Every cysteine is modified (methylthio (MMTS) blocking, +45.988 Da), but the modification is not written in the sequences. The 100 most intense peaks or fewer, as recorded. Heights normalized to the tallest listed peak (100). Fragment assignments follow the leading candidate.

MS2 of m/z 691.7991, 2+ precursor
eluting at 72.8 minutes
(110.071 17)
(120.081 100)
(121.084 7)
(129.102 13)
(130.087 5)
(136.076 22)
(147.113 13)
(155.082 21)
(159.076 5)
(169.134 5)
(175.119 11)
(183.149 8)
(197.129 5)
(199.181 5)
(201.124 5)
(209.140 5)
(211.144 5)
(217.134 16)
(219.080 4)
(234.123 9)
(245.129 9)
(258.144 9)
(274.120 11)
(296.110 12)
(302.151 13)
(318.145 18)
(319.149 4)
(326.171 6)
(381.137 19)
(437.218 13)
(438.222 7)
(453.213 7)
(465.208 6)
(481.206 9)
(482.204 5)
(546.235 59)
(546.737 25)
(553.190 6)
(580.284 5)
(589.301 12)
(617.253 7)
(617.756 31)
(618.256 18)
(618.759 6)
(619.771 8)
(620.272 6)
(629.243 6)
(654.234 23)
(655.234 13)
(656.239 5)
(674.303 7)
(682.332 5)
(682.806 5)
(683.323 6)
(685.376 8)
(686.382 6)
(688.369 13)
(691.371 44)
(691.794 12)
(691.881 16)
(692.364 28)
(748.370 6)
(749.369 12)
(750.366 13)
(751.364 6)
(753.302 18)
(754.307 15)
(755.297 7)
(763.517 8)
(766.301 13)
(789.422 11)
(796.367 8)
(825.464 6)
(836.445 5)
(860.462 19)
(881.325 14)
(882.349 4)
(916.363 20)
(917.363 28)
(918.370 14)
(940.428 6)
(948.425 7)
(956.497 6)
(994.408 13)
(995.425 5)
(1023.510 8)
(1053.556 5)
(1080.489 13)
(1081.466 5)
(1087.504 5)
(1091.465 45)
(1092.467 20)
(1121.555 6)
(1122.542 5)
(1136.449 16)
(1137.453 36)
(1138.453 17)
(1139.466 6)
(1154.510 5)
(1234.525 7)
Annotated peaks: y_1 +K (147.11); y_2 +C (296.11); y_5 +FGE (629.24); y_6 +H (766.30); y_7 +D (881.33); y_8 +L (994.41); y_9 +P (1091.47); y_9++ (546.24); y_10++ +F (619.77); y_1-H2O (129.10); y_1-NH3 (130.09); b_3-H2O (274.12); b_9-H2O (940.43); precursor++ (691.79); int PLD (326.17); Imm-H (110.07); Imm-F (120.08); Imm-F M+1 (121.08); y_9++ M+1 (546.74); y_10++ M+1 (620.27); y_9 M+1 (1092.47)
Proposed peptide: GSFPLDHFGECK
ID confidence: confident, 99%
Modified residues: only the fixed ones; Precursor error: +3.0 ppm; Explained intensity: 32%; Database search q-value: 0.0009; Precursor neutral mass: 1381.584 Da

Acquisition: Species sampled: Rattus norvegicus. Experimental condition: strain: BXH6 recombinant inbred; material: liver; genotype: Tuft1 nonsense mutant. Enzyme: trypsin. Instrument: Orbitrap Exploris 480 (fragmentation by HCD).